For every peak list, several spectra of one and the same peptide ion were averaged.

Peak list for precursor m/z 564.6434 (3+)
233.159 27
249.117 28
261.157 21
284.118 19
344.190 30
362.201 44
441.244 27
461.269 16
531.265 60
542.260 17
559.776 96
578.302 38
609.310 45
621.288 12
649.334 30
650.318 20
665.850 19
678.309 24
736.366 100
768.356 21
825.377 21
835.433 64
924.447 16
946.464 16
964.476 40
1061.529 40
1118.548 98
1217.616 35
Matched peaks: 233.16 int(FL-CO); 249.12 int(TF); 261.16 int(FL); 284.12 int(GPE); 344.19 b3-H2O; 362.20 b3; 441.24 y3; 461.27 int(TFLV); 531.27 y9²⁺; 559.78 y10²⁺; 578.30 y4; 609.31 y11²⁺; 621.29 int(PEVSAH); 649.33 y5; 665.85 y12²⁺; 736.37 y6; 835.43 y7; 946.46 y8-H2O; 964.48 y8; 1061.53 y9; 1118.55 y10; 1217.62 y11
Peptide candidates:
1. ITFLVGPEVSAHFFK, almost certain
Calculated monoisotopic mass: 1690.9083 Da
Explained intensity: 88%
Bond coverage: 10 of 14

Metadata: The sample under study is from Zea mays. Acquired with CID fragmentation.